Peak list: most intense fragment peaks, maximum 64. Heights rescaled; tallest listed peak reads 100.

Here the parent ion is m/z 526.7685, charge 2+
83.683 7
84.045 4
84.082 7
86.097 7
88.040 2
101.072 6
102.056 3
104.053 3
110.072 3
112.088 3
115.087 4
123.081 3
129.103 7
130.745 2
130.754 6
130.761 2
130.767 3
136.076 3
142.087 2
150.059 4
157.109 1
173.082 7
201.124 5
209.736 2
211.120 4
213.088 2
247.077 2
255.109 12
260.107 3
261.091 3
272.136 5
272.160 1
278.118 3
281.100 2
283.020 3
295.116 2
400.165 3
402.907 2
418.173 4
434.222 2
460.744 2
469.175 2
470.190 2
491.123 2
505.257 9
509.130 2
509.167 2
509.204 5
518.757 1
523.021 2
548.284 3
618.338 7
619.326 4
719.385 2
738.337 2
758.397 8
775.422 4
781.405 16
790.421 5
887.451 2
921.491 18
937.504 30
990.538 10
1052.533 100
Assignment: DRYLARQM
Confidence: 99%
Modified residues: none
Molecular formula: C44H73N15O13S
Calculated mass: 1051.5233 Da
Mass error: -0.8 ppm
Intensity explained: 63%
Bond coverage: 7 of 7
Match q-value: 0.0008
Species: Homo sapiens
Neutral mass: 1051.522 Da
Annotation:
precursor: 1052.533
y7: 937.504
y6: 781.405
b2-NH3: 255.109
y4: 505.257
b6-NH3: 758.397
y5: 618.338
Imm-L/I: 86.097
Imm-Q: 101.072
b2: 272.136
Imm-Q-NH3: 84.045
b6: 775.422
b5: 619.326
b3-NH3: 418.173
y1: 150.059
y2-NH3: 261.091
y2-H2O: 260.107
Imm-M: 104.053
b4: 548.284
Imm-R-NH3: 112.088
Imm-Y: 136.076
y2: 278.118
y3: 434.222
a1: 88.040
y7-NH3++: 460.744

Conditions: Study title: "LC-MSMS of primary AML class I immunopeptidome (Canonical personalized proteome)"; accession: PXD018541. Sampled organism(s): Homo sapiens. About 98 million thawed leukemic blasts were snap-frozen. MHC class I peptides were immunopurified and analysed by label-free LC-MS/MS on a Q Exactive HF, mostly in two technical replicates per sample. Keep in mind that nobody digested this sample with a protease before measuring it. Measurements were performed with Q Exactive HF as the instrument.